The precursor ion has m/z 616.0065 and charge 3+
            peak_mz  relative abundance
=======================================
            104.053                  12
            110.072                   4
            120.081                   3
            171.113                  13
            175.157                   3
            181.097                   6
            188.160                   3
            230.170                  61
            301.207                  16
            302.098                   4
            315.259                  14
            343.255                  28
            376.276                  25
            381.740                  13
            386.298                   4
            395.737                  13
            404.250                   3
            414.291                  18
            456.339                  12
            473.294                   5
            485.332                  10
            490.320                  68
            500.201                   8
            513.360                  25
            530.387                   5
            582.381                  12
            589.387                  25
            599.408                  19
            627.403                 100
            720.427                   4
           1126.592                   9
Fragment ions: 376.276 y1 +K(tmt), 490.320 y2 +N, 589.387 y3 +V, 720.427 y4 +M, 343.255 b1 +(tmt)-I, 456.339 b2 +L, 513.360 b3 +G, 627.403 b4 +N, 1126.592 b9, 473.294 y2-NH3, 315.259 a1, 599.408 a4, 171.113 int LG, 302.098 int ADD, 500.201 int PTADD, 104.053 M immonium, 230.170 cleaved tag
Best match: (tmt)-ILGNPTADDMVNK(tmt) - 0.99
Modified residues: a TMT 6/10/11-plex tag on the N-terminus and a TMT 6/10/11-plex tag on K13 | Calculated monoisotopic mass: 1845.0072 Da | Precursor mass error: -5.1 ppm | Matched intensity: 79% | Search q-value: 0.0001 | Protein match: Myosin, light chain 1, alkali; skeletal, fast (myl1, Q6P0G6) | Location: 90-102 | Protein's organism: Danio rerio | Order not shown by the fragments: P5-D9

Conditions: Sampled organism(s): Danio rerio. Proteolysis was carried out with trypsin. The instrument in this experiment was Q Exactive.